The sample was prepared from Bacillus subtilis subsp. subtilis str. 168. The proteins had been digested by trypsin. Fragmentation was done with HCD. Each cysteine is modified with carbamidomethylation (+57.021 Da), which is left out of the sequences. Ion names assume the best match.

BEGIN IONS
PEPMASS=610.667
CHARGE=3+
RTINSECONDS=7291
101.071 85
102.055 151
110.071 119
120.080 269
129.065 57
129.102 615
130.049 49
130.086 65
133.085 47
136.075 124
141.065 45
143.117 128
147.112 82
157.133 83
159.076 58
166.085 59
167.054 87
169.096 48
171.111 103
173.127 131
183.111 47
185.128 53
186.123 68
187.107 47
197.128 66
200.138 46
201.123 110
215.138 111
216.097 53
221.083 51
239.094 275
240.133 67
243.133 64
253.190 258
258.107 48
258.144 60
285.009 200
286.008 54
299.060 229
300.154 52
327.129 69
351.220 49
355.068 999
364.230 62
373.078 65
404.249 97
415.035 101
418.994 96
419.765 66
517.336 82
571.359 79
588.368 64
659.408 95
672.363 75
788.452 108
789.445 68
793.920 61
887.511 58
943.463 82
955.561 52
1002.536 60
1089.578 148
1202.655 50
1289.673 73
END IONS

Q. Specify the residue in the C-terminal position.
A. K = lysine.

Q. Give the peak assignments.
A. y1+ = 147.112 | y3+ = 404.249 | y4+ = 517.336 | y5+ = 588.368 | y6+ = 659.408 | y7+ = 788.452 | y8+ = 887.511 | y9+ = 1002.536 | y10+ = 1089.578 | y11+ = 1202.655 | y12+ = 1289.673 | b2+ = 171.111 | b9+ = 943.463 | y1-H2O+ = 129.102 | y1-NH3+ = 130.086 | y2-H2O+ = 258.144 | a2+ = 143.117 | imm Q = 101.071 | imm E = 102.055

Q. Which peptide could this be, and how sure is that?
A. IGIEQSLSDVEAALKEK, probability 0.99

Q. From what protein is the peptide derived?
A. UPF0180 protein YkuS (ykuS, O34783), residues 5 to 21.

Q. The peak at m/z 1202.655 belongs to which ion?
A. The ion observed at m/z 1202.655 is y11+. It represents the last 11 residues (LSDVEAALKEK), charge 1+.

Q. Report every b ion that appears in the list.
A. b2 and b9.

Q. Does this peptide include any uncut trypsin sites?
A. 1 missed: after K15.